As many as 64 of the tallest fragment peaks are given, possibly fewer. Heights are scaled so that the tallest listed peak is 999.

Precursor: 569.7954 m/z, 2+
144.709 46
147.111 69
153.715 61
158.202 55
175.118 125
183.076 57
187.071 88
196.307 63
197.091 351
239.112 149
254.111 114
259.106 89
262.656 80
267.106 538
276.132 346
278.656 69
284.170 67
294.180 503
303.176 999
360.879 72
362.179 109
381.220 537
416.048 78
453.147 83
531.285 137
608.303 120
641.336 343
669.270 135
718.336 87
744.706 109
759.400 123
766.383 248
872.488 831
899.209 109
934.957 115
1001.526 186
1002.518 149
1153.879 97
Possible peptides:
1. HEIEVIDQR 0.99
Modifications: none
Share of listed intensity explained: 44%
Bonds covered: 6 of 8
Protein match: YEATS domain-containing protein 2 (YEATS2, Q9ULM3)
Species: Homo sapiens
Precursor neutral mass: 1137.576 Da
Specificity: one end was not made by the enzyme
Order not fixed by the main ion series: E4-V5, I6-D7
Annotated peaks:
175.118 → y(1)
239.112 → a(2)
267.106 → b(2)
303.176 → y(2)
362.179 → b(3)-H2O
531.285 → y(4)
608.303 → b(5)
759.400 → y(6)
872.488 → y(7)
1001.526 → y(8)

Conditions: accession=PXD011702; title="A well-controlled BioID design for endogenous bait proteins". The sample was taken from Homo sapiens. Experimental condition: strain: HCT116; material: cells; treatment: doxorubicin and biotin; dose: doxorubicin 1 µM; biotin 50 µM; time: 24 h; medium: McCoy's 5A with dialyzed FBS; extract: streptavidin enrichment of biotinylated proteins. Proteins were digested with trypsin. Data were collected on Q Exactive. Peaks come from MaxQuant's processed lists, in which most multiply charged fragments are given as 1+.